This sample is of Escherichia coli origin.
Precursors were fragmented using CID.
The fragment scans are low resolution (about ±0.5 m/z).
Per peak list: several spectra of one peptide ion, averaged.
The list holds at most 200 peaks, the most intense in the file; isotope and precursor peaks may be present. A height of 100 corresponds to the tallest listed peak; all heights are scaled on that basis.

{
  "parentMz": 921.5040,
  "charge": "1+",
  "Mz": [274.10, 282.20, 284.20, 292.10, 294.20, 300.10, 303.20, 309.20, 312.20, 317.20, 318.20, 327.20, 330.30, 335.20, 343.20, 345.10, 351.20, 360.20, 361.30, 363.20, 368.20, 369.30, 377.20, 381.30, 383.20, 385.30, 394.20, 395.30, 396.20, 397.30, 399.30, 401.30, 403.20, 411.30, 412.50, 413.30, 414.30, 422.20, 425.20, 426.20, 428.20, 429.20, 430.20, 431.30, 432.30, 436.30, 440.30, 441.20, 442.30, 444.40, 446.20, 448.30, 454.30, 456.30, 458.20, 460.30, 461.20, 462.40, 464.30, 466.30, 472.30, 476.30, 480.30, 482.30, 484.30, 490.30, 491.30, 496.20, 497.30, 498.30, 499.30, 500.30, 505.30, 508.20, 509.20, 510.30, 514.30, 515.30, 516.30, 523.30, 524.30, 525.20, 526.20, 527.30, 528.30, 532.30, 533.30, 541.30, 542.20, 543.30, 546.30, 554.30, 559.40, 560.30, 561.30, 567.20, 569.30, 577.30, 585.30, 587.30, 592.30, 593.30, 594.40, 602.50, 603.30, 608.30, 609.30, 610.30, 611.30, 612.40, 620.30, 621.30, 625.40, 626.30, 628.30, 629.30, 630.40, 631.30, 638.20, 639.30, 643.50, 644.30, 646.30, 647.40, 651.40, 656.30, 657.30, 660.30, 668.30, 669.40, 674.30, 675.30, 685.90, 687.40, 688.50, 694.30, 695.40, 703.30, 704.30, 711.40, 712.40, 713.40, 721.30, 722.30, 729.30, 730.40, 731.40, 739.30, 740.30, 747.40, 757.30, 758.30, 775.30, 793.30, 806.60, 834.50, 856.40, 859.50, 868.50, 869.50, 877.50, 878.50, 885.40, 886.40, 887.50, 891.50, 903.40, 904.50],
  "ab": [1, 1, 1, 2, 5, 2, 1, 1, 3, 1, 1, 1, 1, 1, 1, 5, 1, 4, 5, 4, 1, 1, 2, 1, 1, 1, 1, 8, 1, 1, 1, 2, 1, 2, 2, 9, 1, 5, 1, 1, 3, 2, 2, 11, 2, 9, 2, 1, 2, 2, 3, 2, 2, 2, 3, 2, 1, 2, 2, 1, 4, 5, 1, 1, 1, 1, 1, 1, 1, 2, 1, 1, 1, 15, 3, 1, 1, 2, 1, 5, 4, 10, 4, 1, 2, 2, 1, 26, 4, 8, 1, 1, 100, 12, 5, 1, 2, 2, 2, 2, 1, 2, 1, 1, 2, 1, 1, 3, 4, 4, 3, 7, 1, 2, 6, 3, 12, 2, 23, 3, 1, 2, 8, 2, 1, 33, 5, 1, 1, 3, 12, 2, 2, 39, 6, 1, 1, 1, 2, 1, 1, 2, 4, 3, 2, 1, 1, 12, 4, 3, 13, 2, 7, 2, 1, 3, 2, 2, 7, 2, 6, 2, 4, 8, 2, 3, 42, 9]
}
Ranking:
* SFGAPTITK, 99%
Modifications: none
Explained intensity: 44%
Organism: Escherichia coli
Peak labels:
  541.30 y_5-18
  542.20 y_5-18 iso1
  543.30 b_6-18
  559.40 y_5
  560.30 y_5 iso1
  630.40 y_6
  631.30 y_6 iso1
  646.30 a_7
  656.30 b_7-18
  657.30 b_7-18 iso1
  674.30 b_7
  675.30 b_7 iso1
  687.40 y_7
  688.50 y_7 iso1
  757.30 b_8-18
  758.30 b_8-18 iso1
  903.40 prec-18